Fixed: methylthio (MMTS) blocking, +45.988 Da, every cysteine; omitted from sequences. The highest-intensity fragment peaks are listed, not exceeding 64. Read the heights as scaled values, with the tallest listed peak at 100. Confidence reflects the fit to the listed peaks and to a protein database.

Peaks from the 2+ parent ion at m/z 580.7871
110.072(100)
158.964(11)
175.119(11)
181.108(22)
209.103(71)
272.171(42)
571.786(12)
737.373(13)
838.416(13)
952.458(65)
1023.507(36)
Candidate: HANTSSSITSR (99%)
Modified residues: none | Chemical formula: C45H77N17O19 | Calculated mass: 1159.5582 Da | Precursor error: +1.3 ppm | Intensity explained: 87% | Bond coverage: 5 of 10 | From protein: Transcriptional regulatory protein UME6 (UME6, P39001) | Location: 400-410 | Protein's organism: Saccharomyces cerevisiae | Precursor neutral mass: 1159.560 Da
Peak identities:
H immonium	110.072
y1+	175.119
a2+	181.108
b2+	209.103
prec-H2O++	571.786
y7+	737.373
y8+	838.416
y9+	952.458
y10+	1023.507

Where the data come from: The sample comes from Saccharomyces cerevisiae. The study tests an affinity resin built from a high-affinity ubiquitin-binding domain (OtUBD) for enriching ubiquitylated proteins from budding yeast lysates. One experiment compares OtUBD resin with a control resin under native and denaturing lysis. A second compares OtUBD-enriched ubiquitylomes of wild-type yeast with E3 ligase deletion strains (bre1Δ, pib1Δ) by label-free quantitation. The sample: material: whole cell lysate, affinity pulldown eluate; medium: YPD; time: mid-exponential phase. The sample was digested using trypsin. The instrument in this experiment was Q Exactive.